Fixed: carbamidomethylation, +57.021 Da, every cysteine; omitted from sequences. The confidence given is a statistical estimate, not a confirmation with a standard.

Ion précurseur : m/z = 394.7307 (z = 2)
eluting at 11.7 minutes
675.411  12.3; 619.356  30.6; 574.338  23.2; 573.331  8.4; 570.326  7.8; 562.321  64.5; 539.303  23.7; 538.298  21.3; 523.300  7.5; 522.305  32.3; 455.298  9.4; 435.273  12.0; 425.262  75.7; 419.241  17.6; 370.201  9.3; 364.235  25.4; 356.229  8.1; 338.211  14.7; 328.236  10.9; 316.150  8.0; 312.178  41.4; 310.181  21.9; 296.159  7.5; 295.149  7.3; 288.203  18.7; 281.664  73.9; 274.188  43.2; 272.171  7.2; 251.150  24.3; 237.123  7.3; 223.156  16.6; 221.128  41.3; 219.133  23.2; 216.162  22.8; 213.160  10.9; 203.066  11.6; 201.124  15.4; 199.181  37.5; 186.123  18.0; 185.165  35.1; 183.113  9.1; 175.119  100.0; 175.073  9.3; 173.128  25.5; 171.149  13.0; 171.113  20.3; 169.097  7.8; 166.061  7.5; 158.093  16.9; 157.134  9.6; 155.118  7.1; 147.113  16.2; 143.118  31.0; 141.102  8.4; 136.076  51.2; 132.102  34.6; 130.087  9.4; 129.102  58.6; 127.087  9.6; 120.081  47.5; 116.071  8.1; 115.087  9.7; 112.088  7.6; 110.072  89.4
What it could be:
1) GKGIVDSL: 75%
2) anything else: 25%
Fragment annotation:
m/z 132.102: y1
m/z 219.133: y2
m/z 186.123: b2
m/z 356.229: b4
m/z 455.298: b5
m/z 570.326: b6
m/z 201.124: y2-H2O
m/z 316.150: y3-H2O
m/z 169.097: b2-NH3
m/z 328.236: a4

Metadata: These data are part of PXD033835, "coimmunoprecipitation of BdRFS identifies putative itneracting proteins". Sample origin: Brachypodium distachyon. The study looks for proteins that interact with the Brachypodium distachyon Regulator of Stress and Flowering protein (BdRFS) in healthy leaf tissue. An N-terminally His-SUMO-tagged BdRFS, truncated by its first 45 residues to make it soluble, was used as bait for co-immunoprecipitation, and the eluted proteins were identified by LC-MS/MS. Experimental condition: material: leaf; health: healthy; extract: co-immunoprecipitation eluate, in-gel trypsin digest. Proteolysis was carried out with trypsin. Mass spectrometer Q Exactive HF, fragmentation HCD.